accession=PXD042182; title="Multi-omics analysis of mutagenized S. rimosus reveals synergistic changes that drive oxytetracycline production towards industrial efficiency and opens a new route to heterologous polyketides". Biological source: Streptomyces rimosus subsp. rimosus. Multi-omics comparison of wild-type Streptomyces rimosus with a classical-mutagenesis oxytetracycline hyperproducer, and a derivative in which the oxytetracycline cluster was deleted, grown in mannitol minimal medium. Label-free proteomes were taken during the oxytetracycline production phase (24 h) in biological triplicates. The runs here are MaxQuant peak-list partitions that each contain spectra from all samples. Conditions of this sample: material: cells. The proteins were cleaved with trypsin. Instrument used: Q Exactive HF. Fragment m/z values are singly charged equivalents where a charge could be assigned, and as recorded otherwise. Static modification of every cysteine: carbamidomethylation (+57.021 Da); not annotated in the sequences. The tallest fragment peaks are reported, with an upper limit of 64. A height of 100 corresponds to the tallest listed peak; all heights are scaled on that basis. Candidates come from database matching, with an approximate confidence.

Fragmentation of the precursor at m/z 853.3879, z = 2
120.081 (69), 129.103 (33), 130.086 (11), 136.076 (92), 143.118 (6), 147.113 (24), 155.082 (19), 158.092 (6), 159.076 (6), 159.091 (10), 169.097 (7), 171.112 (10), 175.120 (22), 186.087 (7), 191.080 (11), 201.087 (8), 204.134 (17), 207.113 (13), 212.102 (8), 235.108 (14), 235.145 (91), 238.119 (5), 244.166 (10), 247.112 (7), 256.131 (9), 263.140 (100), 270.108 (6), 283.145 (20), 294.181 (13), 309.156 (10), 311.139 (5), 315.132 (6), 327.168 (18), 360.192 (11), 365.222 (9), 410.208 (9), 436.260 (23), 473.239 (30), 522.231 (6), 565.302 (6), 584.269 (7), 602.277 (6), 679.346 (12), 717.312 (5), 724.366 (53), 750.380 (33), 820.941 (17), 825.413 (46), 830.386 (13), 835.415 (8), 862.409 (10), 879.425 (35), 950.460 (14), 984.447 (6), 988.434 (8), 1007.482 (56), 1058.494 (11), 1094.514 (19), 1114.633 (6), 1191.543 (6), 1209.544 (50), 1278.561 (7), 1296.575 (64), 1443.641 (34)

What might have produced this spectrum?
VYFSN(deam)SGAEANEAAFK, high, 99%

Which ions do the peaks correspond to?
{"imm. F": 120.081, "y1-H2O": 129.103, "y1-NH3": 130.086, "imm. Y": 136.076, "y1": 147.113, "int(AN-CO)": 158.092, "int(AN)": 186.087, "int(AE)": 201.087, "int(FS-CO)": 207.113, "int(FS)": 235.108, "a2": 235.145, "b2": 263.140, "int(YF-CO)": 283.145, "y2": 294.181, "int(YF)": 311.139, "int(EAN)": 315.132, "y3": 365.222, "b3": 410.208, "y4": 436.260, "y5": 565.302, "y6": 679.346, "y7": 750.380, "y8": 879.425, "y9": 950.460, "y10": 1007.482, "y11": 1094.514, "y12": 1209.544, "y13-H2O": 1278.561, "y13": 1296.575, "y14": 1443.641}

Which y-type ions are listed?
y1, y2, y3, y4, y5, y6, y7, y8, y9, y10, y11, y12, y13 and y14.

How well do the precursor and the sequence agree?
Computed m/z 853.3888, giving -1.1 ppm error.

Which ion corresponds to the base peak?
Ion: b2. m/z: 263.140. Corresponds to the first 2 residues (VY), charge 1+.

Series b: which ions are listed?
b2 and b3.